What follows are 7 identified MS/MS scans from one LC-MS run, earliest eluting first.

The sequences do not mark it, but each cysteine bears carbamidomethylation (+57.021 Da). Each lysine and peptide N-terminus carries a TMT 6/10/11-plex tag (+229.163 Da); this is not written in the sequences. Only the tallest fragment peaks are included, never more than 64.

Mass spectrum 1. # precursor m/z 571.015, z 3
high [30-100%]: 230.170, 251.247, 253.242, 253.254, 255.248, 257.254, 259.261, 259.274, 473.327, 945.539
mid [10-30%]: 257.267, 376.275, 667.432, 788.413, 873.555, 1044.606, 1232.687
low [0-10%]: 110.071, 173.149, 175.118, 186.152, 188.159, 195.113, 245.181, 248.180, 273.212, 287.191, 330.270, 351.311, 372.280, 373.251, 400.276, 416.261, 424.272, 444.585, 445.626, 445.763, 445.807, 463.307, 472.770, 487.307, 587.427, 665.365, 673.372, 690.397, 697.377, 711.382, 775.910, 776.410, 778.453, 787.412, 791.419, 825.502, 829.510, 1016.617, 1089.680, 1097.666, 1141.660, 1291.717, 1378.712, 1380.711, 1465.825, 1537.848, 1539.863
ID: KGEGDVPPPK
Match confidence: 98%
Elemental formula: C69[13C]12H134N15[15N]3O21 | Matched intensity: 33% | Observed mass: 1710.023 Da | Order not fixed by the main ion series: G2-D5
Annotated peaks:
mz,ion
230.170,intact tag
376.275,y1
473.327,y2
587.427,b1
667.432,y4
945.539,b5
1016.617,a6
1044.606,b6
1141.660,b7

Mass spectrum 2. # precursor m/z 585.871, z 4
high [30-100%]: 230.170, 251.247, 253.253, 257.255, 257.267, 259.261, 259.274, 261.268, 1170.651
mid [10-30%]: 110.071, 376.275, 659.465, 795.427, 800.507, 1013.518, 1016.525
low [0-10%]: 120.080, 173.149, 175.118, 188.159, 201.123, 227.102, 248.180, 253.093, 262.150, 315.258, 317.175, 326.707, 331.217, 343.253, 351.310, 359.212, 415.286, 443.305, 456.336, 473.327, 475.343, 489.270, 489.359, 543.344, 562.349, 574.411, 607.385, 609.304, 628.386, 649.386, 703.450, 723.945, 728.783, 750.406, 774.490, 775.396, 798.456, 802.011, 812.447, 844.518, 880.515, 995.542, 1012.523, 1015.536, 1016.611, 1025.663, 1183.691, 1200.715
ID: KEAGPLEKPEVVK
Match confidence: 90%
Elemental formula: C96[13C]16H190N20[15N]4O28 | Matched intensity: 15% | Observed mass: 2339.455 Da | Order not fixed by the main ion series: K1-G4, P5-E7
Annotated peaks:
mz,ion
230.170,intact tag
376.275,y1
475.343,y2
574.411,y3
703.450,y4
800.507,y5
844.518,b4
1183.691,b7

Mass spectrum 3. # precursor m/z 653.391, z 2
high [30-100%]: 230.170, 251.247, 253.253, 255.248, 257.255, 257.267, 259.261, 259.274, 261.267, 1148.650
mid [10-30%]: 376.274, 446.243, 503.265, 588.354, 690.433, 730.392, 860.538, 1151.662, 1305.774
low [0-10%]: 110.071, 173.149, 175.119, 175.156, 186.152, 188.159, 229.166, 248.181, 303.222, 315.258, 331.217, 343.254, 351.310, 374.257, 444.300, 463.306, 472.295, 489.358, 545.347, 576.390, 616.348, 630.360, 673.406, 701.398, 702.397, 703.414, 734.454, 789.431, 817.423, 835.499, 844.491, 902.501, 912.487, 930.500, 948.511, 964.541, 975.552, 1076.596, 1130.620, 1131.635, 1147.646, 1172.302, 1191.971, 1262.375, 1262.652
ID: TDGINSLK
Match confidence: 90%
Elemental formula: C51[13C]8H102N12[15N]2O18 | Matched intensity: 26% | Observed mass: 1304.767 Da | Order not fixed by the main ion series: none
Annotated peaks:
mz,ion
230.170,intact tag
303.222,a1
331.217,b1
376.274,y1
446.243,b2
489.358,y2
503.265,b3
576.390,y3
588.354,a4
616.348,b4
673.406,y4-NH3
690.433,y4
702.397,a5
730.392,b5
789.431,a6
817.423,b6
860.538,y6
912.487,b7-H2O
930.500,b7
1305.774,prec

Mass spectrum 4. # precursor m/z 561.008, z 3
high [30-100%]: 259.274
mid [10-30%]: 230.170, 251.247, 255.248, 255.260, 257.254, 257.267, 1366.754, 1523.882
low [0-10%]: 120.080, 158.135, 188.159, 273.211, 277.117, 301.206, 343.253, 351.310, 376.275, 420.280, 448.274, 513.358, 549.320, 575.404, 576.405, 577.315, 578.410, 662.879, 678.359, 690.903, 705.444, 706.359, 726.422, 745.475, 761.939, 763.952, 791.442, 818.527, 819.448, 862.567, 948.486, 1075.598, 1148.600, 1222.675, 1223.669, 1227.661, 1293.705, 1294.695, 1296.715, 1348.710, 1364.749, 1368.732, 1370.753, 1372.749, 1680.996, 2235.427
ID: AFEEIKEK
Match confidence: 90%
Elemental formula: C69[13C]12H132N13[15N]3O21 | Matched intensity: 20% | Observed mass: 1680.002 Da | Order not fixed by the main ion series: K6-E7
Annotated peaks:
mz,ion
120.080,imm F
230.170,intact tag
273.211,a1
301.206,b1
376.275,y1
420.280,a2
448.274,b2
549.320,a3
577.315,b3
678.359,a4
690.903,y7²⁺
706.359,b4
791.442,a5
819.448,b5
862.567,y3
1680.996,prec

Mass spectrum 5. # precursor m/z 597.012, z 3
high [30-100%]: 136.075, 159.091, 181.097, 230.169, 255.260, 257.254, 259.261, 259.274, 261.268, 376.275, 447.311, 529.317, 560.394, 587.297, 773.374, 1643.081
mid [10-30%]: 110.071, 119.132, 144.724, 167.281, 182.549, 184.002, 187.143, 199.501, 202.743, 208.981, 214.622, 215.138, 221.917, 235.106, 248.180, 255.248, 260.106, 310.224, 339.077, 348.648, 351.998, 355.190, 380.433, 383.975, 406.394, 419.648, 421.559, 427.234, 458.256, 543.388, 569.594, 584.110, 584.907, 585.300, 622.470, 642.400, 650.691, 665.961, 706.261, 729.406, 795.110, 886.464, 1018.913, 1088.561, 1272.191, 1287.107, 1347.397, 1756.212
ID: NNEWLELTLAK
Match confidence: 99%
Elemental formula: C76[13C]8H135N17[15N]2O23 | Matched intensity: 25% | Observed mass: 1788.014 Da | Order not fixed by the main ion series: N1-N2, E6-T8
Annotated peaks:
mz,ion
159.091,imm W
230.169,intact tag
376.275,y1
447.311,y2
458.256,b2
560.394,y3
587.297,b3
773.374,b4
886.464,b5

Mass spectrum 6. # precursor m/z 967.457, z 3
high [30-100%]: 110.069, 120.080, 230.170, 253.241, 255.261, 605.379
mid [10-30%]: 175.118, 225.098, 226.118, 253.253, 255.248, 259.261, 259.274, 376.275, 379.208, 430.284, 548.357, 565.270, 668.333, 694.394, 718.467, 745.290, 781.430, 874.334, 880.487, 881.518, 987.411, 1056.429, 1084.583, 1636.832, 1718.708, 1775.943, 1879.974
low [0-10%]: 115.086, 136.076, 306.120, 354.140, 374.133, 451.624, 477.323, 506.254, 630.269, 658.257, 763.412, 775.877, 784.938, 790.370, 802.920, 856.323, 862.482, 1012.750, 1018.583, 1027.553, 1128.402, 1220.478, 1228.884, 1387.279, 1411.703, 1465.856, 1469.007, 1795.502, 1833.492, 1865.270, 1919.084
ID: TVYTSVFGVPQGSEYFNDDADFGR
Match confidence: 90%
Elemental formula: C128[13C]4H187N30[15N]O43 | Matched intensity: 31% | Observed mass: 2899.349 Da | Order not fixed by the main ion series: T1-V2, Y3-T4, V9-Y15, F16-D19, A20-D21, F22-G23
Annotated peaks:
mz,ion
120.080,imm F
136.076,imm Y
175.118,y1
230.170,intact tag
379.208,y3
430.284,b2
565.270,y5
694.394,b4
763.412,b5-H2O
781.430,b5
862.482,b6-H2O
880.487,b6
1027.553,b7
1056.429,y9
1084.583,b8

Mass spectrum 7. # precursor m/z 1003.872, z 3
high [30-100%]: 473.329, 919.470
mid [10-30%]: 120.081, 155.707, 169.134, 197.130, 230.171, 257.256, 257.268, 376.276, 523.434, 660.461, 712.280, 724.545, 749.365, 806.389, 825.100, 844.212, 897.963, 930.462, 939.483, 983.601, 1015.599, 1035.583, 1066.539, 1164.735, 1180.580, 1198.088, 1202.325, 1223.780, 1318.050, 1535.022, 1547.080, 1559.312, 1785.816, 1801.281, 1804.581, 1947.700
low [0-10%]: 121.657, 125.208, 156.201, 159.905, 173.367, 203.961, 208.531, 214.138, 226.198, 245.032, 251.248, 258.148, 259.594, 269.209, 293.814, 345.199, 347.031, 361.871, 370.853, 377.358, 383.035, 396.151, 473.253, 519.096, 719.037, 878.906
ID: DQFEGLFNQPVESALQYLIDPK
Match confidence: 90%
Elemental formula: C133[13C]8H215N29[15N]2O41 | Matched intensity: 36% | Observed mass: 3008.594 Da | Order not fixed by the main ion series: F3-E4, Q9-D20
Annotated peaks:
mz,ion
120.081,imm F
230.171,intact tag
345.199,b1
376.276,y1
473.253,b2
473.329,y2
749.365,b4
806.389,b5
919.470,b6
1066.539,b7
1180.580,b8

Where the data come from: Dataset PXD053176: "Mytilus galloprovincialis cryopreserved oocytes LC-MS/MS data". Sample origin: Mytilus galloprovincialis. The study tests how two cryoprotectants, dimethyl sulfoxide and ethylene glycol, affect Mediterranean mussel oocytes, either alone with flash freezing or followed by monitored slow freezing, against seawater controls. Oocytes from four females were split into five treatments. The 20 samples were TMT-labelled and pooled, so each run holds a mix of conditions. Conditions of this sample: material: oocytes; multiplexed conditions: seawater control, DMSO 1.5 M, ethylene glycol 1.5 M, each cryoprotectant with flash freezing or monitored slow freezing; fraction: 5. Enzyme used for proteolysis: trypsin. MS used: LTQ Orbitrap Elite.